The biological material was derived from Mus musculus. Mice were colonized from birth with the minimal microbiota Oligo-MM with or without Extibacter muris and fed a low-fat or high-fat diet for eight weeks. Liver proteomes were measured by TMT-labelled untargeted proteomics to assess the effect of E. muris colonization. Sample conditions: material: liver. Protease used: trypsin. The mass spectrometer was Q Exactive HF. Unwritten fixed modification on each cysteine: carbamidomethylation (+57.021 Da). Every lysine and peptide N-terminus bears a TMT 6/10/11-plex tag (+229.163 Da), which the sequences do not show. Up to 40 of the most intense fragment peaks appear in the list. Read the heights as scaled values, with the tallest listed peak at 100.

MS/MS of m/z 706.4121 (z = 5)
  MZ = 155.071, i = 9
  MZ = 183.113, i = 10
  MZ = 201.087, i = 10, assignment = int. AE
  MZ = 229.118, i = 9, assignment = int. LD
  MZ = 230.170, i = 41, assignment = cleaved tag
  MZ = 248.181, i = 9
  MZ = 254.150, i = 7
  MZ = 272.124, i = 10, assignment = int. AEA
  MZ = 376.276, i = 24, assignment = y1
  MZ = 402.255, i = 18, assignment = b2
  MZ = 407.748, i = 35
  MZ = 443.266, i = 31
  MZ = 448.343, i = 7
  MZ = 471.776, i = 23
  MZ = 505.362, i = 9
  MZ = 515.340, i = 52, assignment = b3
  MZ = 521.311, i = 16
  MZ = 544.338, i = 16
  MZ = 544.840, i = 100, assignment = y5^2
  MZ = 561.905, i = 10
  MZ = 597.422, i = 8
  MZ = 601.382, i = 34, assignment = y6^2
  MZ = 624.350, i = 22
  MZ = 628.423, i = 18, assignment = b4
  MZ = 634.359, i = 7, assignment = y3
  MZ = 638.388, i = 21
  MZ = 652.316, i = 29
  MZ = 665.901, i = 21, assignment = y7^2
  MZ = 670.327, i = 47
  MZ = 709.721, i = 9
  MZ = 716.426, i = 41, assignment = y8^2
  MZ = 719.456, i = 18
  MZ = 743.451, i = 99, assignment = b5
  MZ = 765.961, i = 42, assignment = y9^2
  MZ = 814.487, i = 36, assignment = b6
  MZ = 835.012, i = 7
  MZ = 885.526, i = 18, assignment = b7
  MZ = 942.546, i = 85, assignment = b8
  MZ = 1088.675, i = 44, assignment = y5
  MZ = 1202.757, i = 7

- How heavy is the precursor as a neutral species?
  In daltons, 3527.024, from (m/z − 1.00728) × 5.

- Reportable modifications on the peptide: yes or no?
  No modification to report.

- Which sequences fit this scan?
    TALLDAAGVASLLTTAEAVVTEIPKEEK | secure

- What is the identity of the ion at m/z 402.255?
  m/z 402.255 represents b2, namely the first 2 residues (TA), charge 1+.